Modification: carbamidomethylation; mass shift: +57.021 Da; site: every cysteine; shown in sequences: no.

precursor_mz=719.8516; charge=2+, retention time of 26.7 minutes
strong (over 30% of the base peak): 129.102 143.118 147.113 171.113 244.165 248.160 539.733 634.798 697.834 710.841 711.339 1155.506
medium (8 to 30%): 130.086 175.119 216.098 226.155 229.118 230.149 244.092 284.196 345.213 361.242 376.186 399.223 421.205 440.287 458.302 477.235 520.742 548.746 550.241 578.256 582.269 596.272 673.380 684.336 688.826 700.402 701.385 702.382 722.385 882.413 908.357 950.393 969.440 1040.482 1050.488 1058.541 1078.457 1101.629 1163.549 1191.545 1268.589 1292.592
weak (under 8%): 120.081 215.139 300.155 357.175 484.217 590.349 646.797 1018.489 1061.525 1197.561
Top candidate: unassigned

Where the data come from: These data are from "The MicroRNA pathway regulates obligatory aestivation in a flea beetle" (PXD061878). The sample was sourced from Psylliodes chrysocephalus. The sample: material: whole body, adult females (pool of 4). Digestion was done with trypsin. MS/MS on Q Exactive, fragmentation by HCD.